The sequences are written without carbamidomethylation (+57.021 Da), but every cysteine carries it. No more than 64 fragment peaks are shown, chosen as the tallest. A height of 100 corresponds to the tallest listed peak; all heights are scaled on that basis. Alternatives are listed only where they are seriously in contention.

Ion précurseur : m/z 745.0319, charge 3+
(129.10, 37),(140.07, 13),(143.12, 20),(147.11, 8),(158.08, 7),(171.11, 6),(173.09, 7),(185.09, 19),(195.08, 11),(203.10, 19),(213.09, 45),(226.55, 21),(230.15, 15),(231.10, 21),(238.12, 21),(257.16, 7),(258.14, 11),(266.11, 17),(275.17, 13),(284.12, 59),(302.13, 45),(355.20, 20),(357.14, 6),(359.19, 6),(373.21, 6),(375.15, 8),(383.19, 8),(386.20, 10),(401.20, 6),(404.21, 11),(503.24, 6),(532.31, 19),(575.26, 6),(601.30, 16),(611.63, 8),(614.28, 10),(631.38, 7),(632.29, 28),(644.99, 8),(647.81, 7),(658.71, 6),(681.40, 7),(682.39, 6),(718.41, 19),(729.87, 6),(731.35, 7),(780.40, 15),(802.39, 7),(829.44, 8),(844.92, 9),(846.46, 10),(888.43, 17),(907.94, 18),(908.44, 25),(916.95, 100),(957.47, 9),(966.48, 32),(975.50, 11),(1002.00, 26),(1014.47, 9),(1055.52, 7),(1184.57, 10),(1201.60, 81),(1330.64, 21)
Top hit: ETAVGSETKEPEEQSVKEQK
How sure: 0.99
Molecular formula: C92H153N25O39
Monoisotopic mass: 2232.0758 Da
Intensity explained: 78%
Source protein: Chemotaxis protein CheA (Ferpe_0477, H9UAS3)
Location: 276-295
Neutral mass: 2232.074 Da
Residues the ladder does not order: E1-T2, P11-E12
Marked peaks:
147.11: y1
275.17: y2
404.21: y3
532.31: y4
631.38: y5
718.41: y6
846.46: y7
975.50: y8
1201.60: y10
601.30: y10²⁺
1330.64: y11
729.87: y12²⁺
780.40: y13²⁺
844.92: y14²⁺
888.43: y15²⁺
916.95: y16²⁺
966.48: y17²⁺
1002.00: y18²⁺
231.10: b2
302.13: b3
401.20: b4
129.10: y1-H2O
257.16: y2-H2O
258.14: y2-NH3
386.20: y3-H2O
829.44: y7-NH3
1184.57: y10-NH3
907.94: y16-H2O²⁺
908.44: y16-NH3²⁺
957.47: y17-H2O²⁺
213.09: b2-H2O
284.12: b3-H2O
383.19: b4-H2O
1014.47: b10-H2O
203.10: a2
143.12: int AV-CO
171.11: int AV
173.09: int TA
230.15: int TK
355.20: int KEP
359.19: int ETK
375.15: int GSET

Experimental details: Sample organism: Fervidobacterium pennivorans DSM 9078. Sample conditions: strain: DSM 9078; genome: CP003260. enzyme=trypsin. Measured on Orbitrap Exploris 480.